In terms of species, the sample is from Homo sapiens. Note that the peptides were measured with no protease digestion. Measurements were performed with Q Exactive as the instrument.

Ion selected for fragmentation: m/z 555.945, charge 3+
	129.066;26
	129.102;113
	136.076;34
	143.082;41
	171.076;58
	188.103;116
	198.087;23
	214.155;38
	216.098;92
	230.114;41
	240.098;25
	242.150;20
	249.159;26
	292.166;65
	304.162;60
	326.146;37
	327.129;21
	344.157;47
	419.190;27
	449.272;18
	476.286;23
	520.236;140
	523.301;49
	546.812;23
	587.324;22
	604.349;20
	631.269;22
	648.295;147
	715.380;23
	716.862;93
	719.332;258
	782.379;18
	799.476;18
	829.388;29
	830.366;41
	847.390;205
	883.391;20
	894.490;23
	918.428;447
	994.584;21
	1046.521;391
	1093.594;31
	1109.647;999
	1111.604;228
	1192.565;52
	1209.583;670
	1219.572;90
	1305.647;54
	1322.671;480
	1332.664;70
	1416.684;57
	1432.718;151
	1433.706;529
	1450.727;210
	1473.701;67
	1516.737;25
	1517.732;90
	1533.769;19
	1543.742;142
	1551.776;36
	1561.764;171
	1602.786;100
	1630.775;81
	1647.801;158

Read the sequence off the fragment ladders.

The precursor's neutral mass is 1664.813 Da, given m/z 555.945 and charge 3+.

The y ions, taken from the C-terminus, build up from water plus a proton (19.018):
y2 304.162: +285.144 = a gap consistent with E + R, or V + W
y3 419.190: +115.028 = D
y4 520.236: +101.046 = T
y5 648.295: +128.059 = Q
y6 719.332: +71.037 = A
y7 847.390: +128.058 = Q
y8 918.428: +71.038 = A
y9 1046.521: +128.093 = K
y10 1209.583: +163.062 = Y
y11 1322.671: +113.088 = L/I
y12 1450.727: +128.056 = Q
y13 1551.776: +101.049 = T
Step from the final y ion to the whole peptide (MH+): 114.04 = N

b ladder, starting at 1.007 for a proton, read from the N-terminus:
b2 216.098: +215.091 = a gap consistent with N + T, or Q + S
b3 344.157: +128.059 = Q

Combined: NTQLYKAQAQTD<gap 285.144>. These steps give only the mass of each gap. Read L as L or I.

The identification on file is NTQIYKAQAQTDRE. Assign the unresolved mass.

RE weighs 285.144, for the gap of 285.144.
Whole peptide: calculated 1664.812 Da, measured 1664.813.

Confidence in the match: 0.99
Peak labels:
136.076: immonium Y
188.103: a2
198.087: b2-H2O
214.155: int. QI-CO
216.098: b2
230.114: int. TQ
242.150: int. QI
292.166: int. YK
304.162: y2
326.146: b3-H2O
327.129: b3-NH3
344.157: b3
419.190: y3
476.286: int. IYKA
520.236: y4
631.269: y5-NH3
648.295: y5
716.862: y12-H2O^2
719.332: y6
830.366: y7-NH3
847.390: y7
918.428: y8
1046.521: y9
1192.565: y10-NH3
1209.583: y10
1305.647: y11-NH3
1322.671: y11
1432.718: y12-H2O
1433.706: y12-NH3
1450.727: y12
1533.769: y13-H2O
1551.776: y13